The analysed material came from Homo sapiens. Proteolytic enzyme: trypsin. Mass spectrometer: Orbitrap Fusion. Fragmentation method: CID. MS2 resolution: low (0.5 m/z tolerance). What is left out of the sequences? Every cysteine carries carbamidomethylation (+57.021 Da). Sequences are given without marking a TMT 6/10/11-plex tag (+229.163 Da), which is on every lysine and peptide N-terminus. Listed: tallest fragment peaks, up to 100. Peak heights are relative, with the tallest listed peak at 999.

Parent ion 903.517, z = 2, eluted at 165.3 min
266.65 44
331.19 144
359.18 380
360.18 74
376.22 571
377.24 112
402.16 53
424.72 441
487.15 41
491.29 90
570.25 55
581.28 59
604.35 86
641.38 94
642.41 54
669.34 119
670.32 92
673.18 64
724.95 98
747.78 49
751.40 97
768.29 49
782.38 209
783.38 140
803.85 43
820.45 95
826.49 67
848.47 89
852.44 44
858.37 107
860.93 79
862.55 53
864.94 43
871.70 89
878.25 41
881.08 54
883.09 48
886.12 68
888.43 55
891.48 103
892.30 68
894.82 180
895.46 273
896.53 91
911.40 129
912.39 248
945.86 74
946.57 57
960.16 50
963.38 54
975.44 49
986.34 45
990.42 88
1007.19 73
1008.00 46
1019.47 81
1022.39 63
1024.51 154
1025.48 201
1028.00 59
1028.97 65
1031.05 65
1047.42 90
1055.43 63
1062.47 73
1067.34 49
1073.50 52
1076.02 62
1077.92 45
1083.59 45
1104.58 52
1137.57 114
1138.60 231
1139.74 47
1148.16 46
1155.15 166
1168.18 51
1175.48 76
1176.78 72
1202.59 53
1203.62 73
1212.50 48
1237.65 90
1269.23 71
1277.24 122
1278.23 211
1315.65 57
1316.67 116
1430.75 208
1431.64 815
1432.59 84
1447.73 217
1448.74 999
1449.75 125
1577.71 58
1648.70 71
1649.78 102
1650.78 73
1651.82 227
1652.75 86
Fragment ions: 376.22 is y1+; 491.29 is y2+; 604.35 is y3+; 751.40 is y4+; 911.40 is y5+; 1024.51 is y6+; 1137.57 is y7+; 1447.73 is y10+; 359.18 is b1+; 570.25 is b3+; 669.34 is b4+; 782.38 is b5+; 895.46 is b6+; 1055.43 is b7+; 1202.59 is b8+; 1315.65 is b9+; 331.19 is a1+; 641.38 is a4+; 1430.75 is b10+ or y10-NH3+; 360.18 is b1+ isotope; 377.24 is y1+ isotope; 896.53 is b6+ isotope
Possible sequences:
1. EPNVLICFIDK, 0.99
PTMs: only the fixed ones
Share of listed intensity explained: 29%
Bond coverage: 9 of 10
Species: Homo sapiens
Order not shown by the fragments: P2-N3